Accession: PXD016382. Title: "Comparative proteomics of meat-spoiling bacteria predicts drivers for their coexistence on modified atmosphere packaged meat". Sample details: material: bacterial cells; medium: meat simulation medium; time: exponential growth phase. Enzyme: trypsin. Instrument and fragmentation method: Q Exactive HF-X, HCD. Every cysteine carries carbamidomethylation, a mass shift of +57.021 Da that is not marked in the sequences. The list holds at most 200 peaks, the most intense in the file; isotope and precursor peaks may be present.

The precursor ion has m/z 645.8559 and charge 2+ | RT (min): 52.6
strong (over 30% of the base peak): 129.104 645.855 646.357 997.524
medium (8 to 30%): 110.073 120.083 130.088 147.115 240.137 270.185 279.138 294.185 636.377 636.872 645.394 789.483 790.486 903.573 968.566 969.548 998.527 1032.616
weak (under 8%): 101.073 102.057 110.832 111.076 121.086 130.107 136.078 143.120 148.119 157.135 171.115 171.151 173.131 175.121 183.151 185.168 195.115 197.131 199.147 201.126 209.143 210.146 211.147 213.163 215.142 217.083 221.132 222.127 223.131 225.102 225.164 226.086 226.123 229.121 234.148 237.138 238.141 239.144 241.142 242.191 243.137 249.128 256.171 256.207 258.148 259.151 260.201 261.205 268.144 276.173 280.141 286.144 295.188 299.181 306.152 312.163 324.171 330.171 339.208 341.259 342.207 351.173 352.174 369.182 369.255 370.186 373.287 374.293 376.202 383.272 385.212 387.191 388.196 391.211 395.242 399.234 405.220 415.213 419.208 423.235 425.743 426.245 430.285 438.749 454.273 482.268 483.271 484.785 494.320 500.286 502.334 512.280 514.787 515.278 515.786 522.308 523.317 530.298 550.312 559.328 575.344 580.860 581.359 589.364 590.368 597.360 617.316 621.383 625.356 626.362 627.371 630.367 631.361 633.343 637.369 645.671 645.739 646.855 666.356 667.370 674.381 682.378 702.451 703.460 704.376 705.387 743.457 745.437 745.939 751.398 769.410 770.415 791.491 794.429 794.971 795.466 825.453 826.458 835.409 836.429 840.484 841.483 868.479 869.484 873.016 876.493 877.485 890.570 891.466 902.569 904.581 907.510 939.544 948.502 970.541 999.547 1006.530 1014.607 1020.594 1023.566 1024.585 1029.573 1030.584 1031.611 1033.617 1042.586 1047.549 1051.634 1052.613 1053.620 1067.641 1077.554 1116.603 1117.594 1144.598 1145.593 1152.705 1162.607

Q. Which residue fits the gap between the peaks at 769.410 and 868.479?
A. Gap: 99.069 | Match: valine (V) | Residue mass: 99.068

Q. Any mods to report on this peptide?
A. The answer is yes: cyclisation to pyroglutamate on the N-terminus.

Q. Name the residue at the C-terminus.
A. Lysine [K].

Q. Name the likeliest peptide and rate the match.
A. [Gln->pyro-Glu]-QRFPIGSVEFK (near certain)

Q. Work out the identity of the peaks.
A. 101.073 -> Q immonium; 102.057 -> E immonium; 120.083 -> F immonium; 121.086 -> F immonium isotope; 129.104 -> y1-H2O; 130.088 -> y1-NH3; 130.107 -> y1-H2O isotope; 147.115 -> y1; 148.119 -> y1 isotope; 268.144 -> b2; 276.173 -> y2-H2O; 294.185 -> y2; 295.188 -> y2 isotope; 376.202 -> b7-H2O(2+); 385.212 -> b7(2+); 405.220 -> y3-H2O; 415.213 -> b3; 425.743 -> b8-H2O(2+); 426.245 -> b8-H2O(2+) isotope; 438.749 -> y8(2+); 454.273 -> int. PIGSV; 597.360 -> a5; 625.356 -> b5; 626.362 -> b5 isotope; 645.855 -> prec(2+); 646.357 -> prec(2+) isotope; 646.855 -> prec(2+) 2nd isotope; 666.356 -> y6; 682.378 -> b6; 751.398 -> b7-H2O; 769.410 -> b7; 770.415 -> b7 isotope; 840.484 -> a8; 841.483 -> a8 isotope; 868.479 -> b8; 869.484 -> b8 isotope; 876.493 -> y8; 997.524 -> b9; 998.527 -> b9 isotope; 1006.530 -> y9-NH3; 1023.566 -> y9; 1116.603 -> a10; 1144.598 -> b10; 1145.593 -> b10 isotope
Another precursor seems to contribute: EKELSLSELLK, 2+, precursor 644.88. Ions: 258.148 -> b2; 260.201 -> y2; 373.287 -> y3; 387.191 -> b3; 502.334 -> y4; 589.364 -> y5; 702.451 -> y6; 789.483 -> y7; 902.569 -> y8; 1031.611 -> y9